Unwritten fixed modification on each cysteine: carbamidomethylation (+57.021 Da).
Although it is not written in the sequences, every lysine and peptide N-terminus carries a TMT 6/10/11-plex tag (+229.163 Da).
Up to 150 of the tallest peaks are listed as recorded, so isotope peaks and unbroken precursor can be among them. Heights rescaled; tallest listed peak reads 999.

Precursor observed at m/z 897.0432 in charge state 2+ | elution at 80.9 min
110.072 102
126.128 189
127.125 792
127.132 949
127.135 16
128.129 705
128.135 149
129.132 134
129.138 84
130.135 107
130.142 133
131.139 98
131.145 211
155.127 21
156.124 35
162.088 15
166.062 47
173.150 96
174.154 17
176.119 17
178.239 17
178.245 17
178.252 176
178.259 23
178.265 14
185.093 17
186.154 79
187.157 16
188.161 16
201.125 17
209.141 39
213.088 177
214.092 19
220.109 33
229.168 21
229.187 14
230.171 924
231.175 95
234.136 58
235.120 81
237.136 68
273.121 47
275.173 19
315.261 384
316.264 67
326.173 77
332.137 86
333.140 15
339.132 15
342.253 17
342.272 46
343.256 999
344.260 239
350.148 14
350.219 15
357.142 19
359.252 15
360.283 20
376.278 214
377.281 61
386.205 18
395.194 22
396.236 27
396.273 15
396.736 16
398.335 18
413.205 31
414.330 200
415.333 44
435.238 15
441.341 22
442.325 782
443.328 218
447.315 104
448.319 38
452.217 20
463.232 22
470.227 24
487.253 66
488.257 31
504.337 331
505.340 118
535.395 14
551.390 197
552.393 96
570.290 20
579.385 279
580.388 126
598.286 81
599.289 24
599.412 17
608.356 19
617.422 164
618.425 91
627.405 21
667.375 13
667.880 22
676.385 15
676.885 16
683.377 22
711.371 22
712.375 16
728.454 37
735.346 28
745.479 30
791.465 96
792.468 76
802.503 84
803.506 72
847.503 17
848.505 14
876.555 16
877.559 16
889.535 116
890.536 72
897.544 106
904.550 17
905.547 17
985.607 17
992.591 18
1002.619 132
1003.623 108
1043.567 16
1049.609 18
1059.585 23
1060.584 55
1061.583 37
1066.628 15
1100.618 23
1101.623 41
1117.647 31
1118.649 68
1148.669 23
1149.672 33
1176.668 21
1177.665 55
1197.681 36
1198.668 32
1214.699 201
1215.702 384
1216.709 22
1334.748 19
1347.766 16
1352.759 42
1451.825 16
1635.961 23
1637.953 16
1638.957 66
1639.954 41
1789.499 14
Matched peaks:
| m/z | ion |
|---|---|
| 343.256 | b1 |
| 127.132 | reporter |
| 230.171 | cleaved tag |
| 127.125 | reporter |
| 442.325 | b2 |
| 128.129 | reporter |
| 315.261 | a1 |
| 504.337 | y3 |
| 579.385 | b3 |
| 344.260 | b1 13C |
| 443.328 | b2 13C |
| 376.278 | y1 |
| 131.145 | reporter |
| 1214.699 | y10 |
| 414.330 | a2 |
| 551.390 | a3 |
| 126.128 | reporter |
| 213.088 | int(PD) |
| 617.422 | y4 |
| 128.135 | reporter |
| 129.132 | reporter |
| 130.142 | reporter |
| 1002.619 | y8 |
| 580.388 | b3 13C |
| 505.340 | y3 13C |
| 889.535 | y7 |
| 1003.623 | y8 13C |
| 130.135 | reporter |
| 447.315 | y2 |
| 110.072 | H immonium |
| 131.139 | reporter |
| 791.465 | b5 |
| 552.393 | a3 13C |
| 231.175 | cleaved tag 13C |
| 618.425 | y4 13C |
| 802.503 | y6 |
| 129.138 | reporter |
| 598.286 | int(PDLSGQ) |
| 235.120 | int(HP) |
| 326.173 | int(PDL) |
| 792.468 | b5 13C |
| 890.536 | y7 13C |
| 803.506 | y6 13C |
| 237.136 | int(VH) |
| 316.264 | a1 13C |
| 377.281 | y1 13C |
| 273.121 | int(SGQ) |
| 415.333 | a2 13C |
| 209.141 | int(VH-28) |
| 448.319 | y2 13C |
| 728.454 | y5-17 |
| 1197.681 | y10-17 |
| 413.205 | int(PDLS) |
| 1117.647 | y9 |
| 745.479 | y5 |
| 470.227 | int(PDLSG) |
| 599.289 | int(PDLSGQ) 13C |
| 1100.618 | y9-17 |
| 1148.669 | a9 |
| 463.232 | int(HPDL) |
| 667.880 | y11-18^2 13C |
| 1176.668 | b9 |
| 214.092 | int(PD) 13C |
| 386.205 | int(LSGQ) |
| 201.125 | int(LS) |
| 185.093 | int(PD-28) |
| 905.547 | b6 13C |
| 599.412 | y4-18 |
| 904.550 | b6 |
| 676.885 | y11^2 13C |
| 876.555 | a6 |
| 127.135 | reporter |
| 877.559 | a6 13C |
| 359.252 | y1-17 |
| 676.385 | y11^2 |
| 350.148 | int(HPD) |
| 667.375 | y11-18^2 |
Possible identities:
1. LVHPDLSGQIGAK, probability 99%
Mods: only the fixed ones
Chemical formula: C75[13C]8H139N19[15N]2O22
Precursor mass error: +5.9 ppm
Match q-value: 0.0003
Taxon: Desulfitobacterium hafniense
Measured neutral mass: 1792.072 Da
Termini: one end was not made by the enzyme

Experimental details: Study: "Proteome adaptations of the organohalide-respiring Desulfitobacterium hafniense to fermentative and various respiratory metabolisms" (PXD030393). Organism of origin: Desulfitobacterium hafniense DCB-2. The sample: strain: DCB-2; material: cells; extract: OFF-Gel peptide fraction; fraction: 09. The sample was digested using trypsin. Measured on Orbitrap Fusion Lumos (HCD).